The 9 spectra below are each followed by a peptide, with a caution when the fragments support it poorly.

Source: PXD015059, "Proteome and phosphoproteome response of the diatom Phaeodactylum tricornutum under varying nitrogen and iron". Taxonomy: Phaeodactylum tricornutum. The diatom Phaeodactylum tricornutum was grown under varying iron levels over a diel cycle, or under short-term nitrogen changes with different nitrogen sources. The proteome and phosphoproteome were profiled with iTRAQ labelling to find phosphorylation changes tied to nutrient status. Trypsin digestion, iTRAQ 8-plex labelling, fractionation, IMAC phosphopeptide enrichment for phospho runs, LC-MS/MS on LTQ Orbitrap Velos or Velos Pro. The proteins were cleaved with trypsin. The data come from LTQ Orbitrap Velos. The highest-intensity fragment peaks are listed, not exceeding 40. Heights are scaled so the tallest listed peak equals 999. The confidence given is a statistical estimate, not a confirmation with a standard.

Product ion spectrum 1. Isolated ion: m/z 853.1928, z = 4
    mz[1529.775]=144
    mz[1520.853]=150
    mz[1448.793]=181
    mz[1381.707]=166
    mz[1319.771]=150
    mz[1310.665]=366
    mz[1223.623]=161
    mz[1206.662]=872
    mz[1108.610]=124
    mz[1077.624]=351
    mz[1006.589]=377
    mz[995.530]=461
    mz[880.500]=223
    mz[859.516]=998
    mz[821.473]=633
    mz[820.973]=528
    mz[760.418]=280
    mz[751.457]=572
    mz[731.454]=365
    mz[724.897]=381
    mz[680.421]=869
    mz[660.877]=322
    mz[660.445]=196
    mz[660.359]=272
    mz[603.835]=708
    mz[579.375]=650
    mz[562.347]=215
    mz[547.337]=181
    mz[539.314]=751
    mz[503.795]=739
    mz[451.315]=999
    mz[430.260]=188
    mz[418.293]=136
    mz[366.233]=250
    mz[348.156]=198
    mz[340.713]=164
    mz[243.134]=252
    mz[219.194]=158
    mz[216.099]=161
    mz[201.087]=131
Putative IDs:
1. (+304.21)-LELAQFAELEAFSQFASDLDEATQK(+304.21) (confident, 99%)
Ions assigned:
m/z 451.315: y1
m/z 859.516: b5
m/z 1206.662: b8
m/z 680.421: y3
m/z 579.375: y2
m/z 751.457: y4
m/z 995.530: y6
m/z 1006.589: b6
m/z 1310.665: y9
m/z 731.454: b4
m/z 1077.624: b7
m/z 243.134: int EL
m/z 880.500: y5
m/z 562.347: y2-NH3
m/z 348.156: int FAE
m/z 547.337: b2
m/z 1448.793: b10
m/z 1381.707: y10
m/z 340.713: y3^2
m/z 1223.623: y8
m/z 216.099: int SQ
m/z 418.293: b1
m/z 201.087: int AE
m/z 1108.610: y7

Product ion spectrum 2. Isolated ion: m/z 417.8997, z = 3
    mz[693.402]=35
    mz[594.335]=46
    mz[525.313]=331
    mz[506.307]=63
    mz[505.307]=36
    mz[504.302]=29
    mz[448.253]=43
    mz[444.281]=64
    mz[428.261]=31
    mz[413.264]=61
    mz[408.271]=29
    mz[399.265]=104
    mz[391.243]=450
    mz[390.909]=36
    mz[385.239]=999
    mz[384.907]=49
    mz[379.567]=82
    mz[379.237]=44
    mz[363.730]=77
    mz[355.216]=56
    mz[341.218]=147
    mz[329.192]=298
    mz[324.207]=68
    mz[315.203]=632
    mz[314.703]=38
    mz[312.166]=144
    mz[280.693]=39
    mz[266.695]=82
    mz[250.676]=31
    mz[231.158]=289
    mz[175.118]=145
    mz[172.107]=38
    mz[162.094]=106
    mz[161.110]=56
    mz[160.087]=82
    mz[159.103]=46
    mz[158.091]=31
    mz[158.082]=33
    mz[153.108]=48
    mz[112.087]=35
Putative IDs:
1. (+304.21)-RVS(+79.97)PVPGR (confident, 99%)
Ions assigned:
m/z 385.239: precursor-H3PO4^3
m/z 315.203: b3-H3PO4^2
m/z 525.313: y5
m/z 329.192: y3
m/z 231.158: b1^2
m/z 175.118: y1
m/z 312.166: y3-NH3
m/z 363.730: b4-H3PO4^2
m/z 413.264: b5-H3PO4^2
m/z 594.335: y6-H3PO4
m/z 280.693: b2^2
m/z 693.402: y7-H3PO4
m/z 112.087: Imm-R-NH3
m/z 158.091: y1-NH3
m/z 428.261: y4

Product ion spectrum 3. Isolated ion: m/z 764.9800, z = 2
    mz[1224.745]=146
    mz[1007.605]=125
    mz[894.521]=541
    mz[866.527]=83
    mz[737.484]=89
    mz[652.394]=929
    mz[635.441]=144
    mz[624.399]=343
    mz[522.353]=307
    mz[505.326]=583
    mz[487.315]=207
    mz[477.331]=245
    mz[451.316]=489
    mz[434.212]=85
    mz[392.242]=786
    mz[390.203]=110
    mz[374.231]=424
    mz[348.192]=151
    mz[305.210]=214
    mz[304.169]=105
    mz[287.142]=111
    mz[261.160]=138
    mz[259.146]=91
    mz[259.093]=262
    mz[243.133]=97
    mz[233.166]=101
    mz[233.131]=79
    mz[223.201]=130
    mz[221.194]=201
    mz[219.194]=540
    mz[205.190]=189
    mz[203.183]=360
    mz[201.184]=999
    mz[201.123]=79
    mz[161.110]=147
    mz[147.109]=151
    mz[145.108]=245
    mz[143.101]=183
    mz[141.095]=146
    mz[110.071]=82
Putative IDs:
1. (+304.21)-SLFIEIAK(+304.21) (confident, 99%)
Ions assigned:
m/z 652.394: b3
m/z 392.242: b1
m/z 505.326: b2
m/z 894.521: b5
m/z 451.316: y1
m/z 374.231: y4-NH3^2
m/z 624.399: a3
m/z 522.353: y2
m/z 477.331: a2
m/z 305.210: cleaved tag
m/z 487.315: b2-H2O
m/z 635.441: y3
m/z 261.160: int LF
m/z 1007.605: b6
m/z 390.203: int FIE
m/z 233.166: int LF-CO
m/z 243.133: int IE
m/z 866.527: a5

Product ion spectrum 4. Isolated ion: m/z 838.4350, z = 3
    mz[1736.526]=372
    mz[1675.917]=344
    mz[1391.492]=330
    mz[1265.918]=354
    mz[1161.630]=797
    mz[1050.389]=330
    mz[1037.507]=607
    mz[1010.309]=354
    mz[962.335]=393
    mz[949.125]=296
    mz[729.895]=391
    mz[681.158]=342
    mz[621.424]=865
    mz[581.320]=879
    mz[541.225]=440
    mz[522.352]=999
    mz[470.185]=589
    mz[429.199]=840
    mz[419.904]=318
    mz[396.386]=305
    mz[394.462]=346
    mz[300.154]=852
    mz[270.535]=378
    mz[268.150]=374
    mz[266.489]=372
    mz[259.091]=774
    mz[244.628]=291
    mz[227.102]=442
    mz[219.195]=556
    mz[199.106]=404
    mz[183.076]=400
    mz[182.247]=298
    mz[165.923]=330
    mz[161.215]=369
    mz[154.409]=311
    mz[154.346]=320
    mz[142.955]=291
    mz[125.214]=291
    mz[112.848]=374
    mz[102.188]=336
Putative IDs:
1. (+42.01)-SAVEETPVVTPEAPEGGEAVAK(+304.21) (fairly confident, 90%)
Ions assigned:
m/z 522.352: y2
m/z 581.320: y9^2
m/z 621.424: y3
m/z 300.154: b3
m/z 429.199: b4
m/z 1161.630: y9
m/z 1037.507: b10-H2O
m/z 470.185: int PEGGE
m/z 541.225: int PEGGEA
m/z 183.076: b2-H2O
m/z 729.895: y12^2

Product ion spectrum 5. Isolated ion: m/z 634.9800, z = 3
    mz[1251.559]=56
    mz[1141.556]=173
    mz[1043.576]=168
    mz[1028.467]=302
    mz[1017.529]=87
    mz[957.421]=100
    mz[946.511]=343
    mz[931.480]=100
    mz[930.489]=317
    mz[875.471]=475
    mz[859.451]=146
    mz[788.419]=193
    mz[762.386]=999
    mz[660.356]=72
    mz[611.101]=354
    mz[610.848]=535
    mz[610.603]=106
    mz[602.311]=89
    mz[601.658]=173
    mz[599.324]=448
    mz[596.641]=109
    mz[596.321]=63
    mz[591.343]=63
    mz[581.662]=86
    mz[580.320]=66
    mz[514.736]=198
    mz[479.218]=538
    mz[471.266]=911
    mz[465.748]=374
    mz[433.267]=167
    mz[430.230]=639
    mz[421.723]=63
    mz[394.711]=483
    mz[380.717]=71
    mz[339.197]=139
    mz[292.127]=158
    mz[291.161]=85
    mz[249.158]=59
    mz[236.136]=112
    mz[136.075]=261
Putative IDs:
1. (+304.21)-QSAS(+79.97)QAALYQPAQR (leaning, 80%)
2. (+304.21)-QS(+79.97)ASQAALYQPAQR (doubtful, 20%)
The peaks do not settle the modification site.
Ions assigned (first sequence):
m/z 762.386: y6
m/z 471.266: y4
m/z 875.471: y7
m/z 599.324: y5
m/z 946.511: y8
m/z 930.489: b7-H3PO4
m/z 1028.467: b7
m/z 136.075: Imm-Y
m/z 788.419: b5-H3PO4
m/z 1141.556: b8
m/z 1043.576: b8-H3PO4
m/z 433.267: b1
m/z 292.127: int YQ
m/z 859.451: b6-H3PO4
m/z 236.136: y4^2
m/z 957.421: b6
m/z 1017.529: y9
m/z 660.356: b4-H3PO4
m/z 591.343: b3

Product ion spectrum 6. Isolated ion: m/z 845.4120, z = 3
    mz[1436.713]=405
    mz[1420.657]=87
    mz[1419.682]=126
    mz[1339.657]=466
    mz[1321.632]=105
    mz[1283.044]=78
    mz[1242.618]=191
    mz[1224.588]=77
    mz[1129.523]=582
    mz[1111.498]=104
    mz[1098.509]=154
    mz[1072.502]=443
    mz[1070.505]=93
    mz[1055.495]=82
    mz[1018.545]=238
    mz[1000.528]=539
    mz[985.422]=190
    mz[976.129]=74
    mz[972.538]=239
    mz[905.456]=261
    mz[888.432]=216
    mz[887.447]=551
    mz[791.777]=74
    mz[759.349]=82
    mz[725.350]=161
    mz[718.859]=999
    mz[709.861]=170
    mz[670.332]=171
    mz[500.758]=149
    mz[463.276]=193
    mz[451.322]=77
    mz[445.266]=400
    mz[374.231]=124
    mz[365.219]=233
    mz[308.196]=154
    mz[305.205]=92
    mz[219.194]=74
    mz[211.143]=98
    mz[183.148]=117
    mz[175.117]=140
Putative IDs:
1. (+304.21)-S(+79.97)APSSGNLPPLGPSYSNYSVR (tentative, 40%)
2. (+304.21)-SAPS(+79.97)SGNLPPLGPSYSNYSVR (doubtful, 30%)
3. (+304.21)-SAPSS(+79.97)GNLPPLGPSYSNYSVR (doubtful, 25%)
The peaks do not settle the modification site.
Ions assigned (first sequence):
m/z 718.859: y13^2
m/z 1129.523: y10
m/z 887.447: b7-H3PO4
m/z 1000.528: b8-H3PO4
m/z 1339.657: y12
m/z 1072.502: y9
m/z 1436.713: y13
m/z 445.266: b2-H3PO4
m/z 365.219: int PPLG
m/z 1242.618: y11
m/z 985.422: b7
m/z 670.332: y12^2
m/z 709.861: y13-H2O^2
m/z 725.350: y6
m/z 1098.509: b8
m/z 308.196: int LPP
m/z 175.117: y1
m/z 1419.682: y13-NH3
m/z 183.148: int LP-CO
m/z 211.143: int LP
m/z 1224.588: y11-H2O

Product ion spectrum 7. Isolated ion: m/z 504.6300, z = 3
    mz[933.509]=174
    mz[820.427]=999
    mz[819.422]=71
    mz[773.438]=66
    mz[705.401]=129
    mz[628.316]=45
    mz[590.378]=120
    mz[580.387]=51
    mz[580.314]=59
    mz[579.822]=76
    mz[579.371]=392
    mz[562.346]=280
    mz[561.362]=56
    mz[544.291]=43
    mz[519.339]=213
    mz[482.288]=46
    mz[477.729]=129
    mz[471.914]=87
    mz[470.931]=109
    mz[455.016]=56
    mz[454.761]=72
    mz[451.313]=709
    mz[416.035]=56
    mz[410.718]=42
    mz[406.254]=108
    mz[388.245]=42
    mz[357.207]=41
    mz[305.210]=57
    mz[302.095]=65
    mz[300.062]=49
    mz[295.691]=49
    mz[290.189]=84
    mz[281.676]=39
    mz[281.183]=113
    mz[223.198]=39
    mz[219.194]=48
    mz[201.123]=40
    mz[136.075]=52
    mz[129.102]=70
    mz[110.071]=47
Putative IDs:
1. (+304.21)-TLADDLQK(+304.21) (fairly confident, 90%)
Ions assigned:
m/z 820.427: b5
m/z 451.313: y1
m/z 579.371: y2
m/z 562.346: y2-NH3
m/z 519.339: b2
m/z 933.509: b6
m/z 705.401: b4
m/z 590.378: b3
m/z 406.254: b1
m/z 290.189: y2^2
m/z 302.095: int ADD
m/z 305.210: cleaved tag
m/z 561.362: y2-H2O
m/z 281.676: y2-NH3^2

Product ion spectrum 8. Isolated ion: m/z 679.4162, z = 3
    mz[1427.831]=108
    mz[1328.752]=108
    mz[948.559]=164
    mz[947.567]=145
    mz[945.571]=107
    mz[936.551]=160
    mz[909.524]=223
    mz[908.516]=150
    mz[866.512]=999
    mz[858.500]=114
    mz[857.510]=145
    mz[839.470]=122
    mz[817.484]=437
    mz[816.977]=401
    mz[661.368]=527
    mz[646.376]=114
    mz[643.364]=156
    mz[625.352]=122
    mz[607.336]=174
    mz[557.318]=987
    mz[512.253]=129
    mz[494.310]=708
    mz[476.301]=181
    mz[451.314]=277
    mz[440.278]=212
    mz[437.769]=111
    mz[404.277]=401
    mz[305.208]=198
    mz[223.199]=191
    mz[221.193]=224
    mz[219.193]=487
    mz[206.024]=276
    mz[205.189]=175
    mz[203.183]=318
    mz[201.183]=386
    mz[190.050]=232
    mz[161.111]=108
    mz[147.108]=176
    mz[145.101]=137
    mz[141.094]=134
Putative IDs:
1. (+304.21)-VGTVGRPLIGTETK(+304.21) (fairly confident, 90%)
Ions assigned:
m/z 817.484: y13^2 M+1
m/z 404.277: b1
m/z 816.977: y13^2
m/z 451.314: y1
m/z 305.208: cleaved tag
m/z 857.510: b6-NH3
m/z 839.470: y5
m/z 437.769: b6^2

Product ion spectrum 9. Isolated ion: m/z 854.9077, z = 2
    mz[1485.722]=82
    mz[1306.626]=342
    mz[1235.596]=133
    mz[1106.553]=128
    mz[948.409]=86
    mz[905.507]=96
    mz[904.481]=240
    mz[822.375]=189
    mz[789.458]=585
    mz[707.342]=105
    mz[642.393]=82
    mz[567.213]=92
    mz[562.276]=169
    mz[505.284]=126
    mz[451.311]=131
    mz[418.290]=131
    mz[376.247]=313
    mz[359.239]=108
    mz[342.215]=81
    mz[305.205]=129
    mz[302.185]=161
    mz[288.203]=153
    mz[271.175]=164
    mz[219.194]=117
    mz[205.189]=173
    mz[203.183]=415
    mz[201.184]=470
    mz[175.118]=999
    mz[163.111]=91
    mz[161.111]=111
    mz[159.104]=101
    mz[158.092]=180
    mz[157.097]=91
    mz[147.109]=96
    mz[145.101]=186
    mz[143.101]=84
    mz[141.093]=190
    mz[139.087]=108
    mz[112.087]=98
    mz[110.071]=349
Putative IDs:
1. (+304.21)-AESDDFS(+79.97)ITALR (leaning, 80%)
2. (+304.21)-AESDDFSIT(+79.97)ALR (doubtful, 15%)
The peaks do not settle the modification site.
Ions assigned (first sequence):
m/z 175.118: y1
m/z 789.458: y7-H3PO4
m/z 376.247: b1
m/z 904.481: y8-H3PO4
m/z 822.375: b5
m/z 158.092: y1-NH3
m/z 271.175: y2-NH3
m/z 288.203: y2
m/z 1235.596: y11-H3PO4
m/z 1106.553: y10-H3PO4
m/z 505.284: b2
m/z 359.239: y3
m/z 707.342: b4
m/z 112.087: Imm-R-NH3
m/z 642.393: y6-H3PO4
m/z 342.215: y3-NH3